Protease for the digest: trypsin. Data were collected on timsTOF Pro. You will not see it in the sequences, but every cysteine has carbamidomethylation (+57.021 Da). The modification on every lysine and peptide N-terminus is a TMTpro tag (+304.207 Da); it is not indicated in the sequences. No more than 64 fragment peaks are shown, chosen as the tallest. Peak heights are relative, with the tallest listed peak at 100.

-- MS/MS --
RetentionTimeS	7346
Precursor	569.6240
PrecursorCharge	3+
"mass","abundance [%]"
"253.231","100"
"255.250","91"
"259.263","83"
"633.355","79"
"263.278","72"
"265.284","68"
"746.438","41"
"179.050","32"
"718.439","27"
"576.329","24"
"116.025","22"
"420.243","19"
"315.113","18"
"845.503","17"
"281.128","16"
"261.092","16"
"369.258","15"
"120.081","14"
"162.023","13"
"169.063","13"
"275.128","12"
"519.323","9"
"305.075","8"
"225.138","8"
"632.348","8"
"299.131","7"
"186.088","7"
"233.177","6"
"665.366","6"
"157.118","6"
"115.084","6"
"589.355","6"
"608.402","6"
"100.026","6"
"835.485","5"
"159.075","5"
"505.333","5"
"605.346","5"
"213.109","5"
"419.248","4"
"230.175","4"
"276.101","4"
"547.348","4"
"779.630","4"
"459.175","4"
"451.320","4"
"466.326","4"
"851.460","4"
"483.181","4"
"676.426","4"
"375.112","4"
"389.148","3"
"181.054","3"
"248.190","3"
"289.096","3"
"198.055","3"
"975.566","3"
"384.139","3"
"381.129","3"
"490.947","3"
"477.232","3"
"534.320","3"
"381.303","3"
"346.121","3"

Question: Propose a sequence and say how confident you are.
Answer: DVGGIVLANACGPC [confident, 99%]

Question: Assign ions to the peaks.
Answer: {"y1": 179.05, "y2": 276.10, "internal ACG": 289.10, "y3-H2O": 315.11, "internal NAC": 346.12, "b1": 420.24, "b3": 576.33, "b4": 633.36, "a5": 718.44, "b5": 746.44, "b6": 845.50}

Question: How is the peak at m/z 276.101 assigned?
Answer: m/z 276.101 represents y2, namely the last 2 residues (PC), charge 1+.

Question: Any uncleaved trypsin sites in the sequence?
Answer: No missed sites.

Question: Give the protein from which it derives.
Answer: Aconitate hydratase, mitochondrial (Aco2, A0A8C2QP39), residues 446 to 459.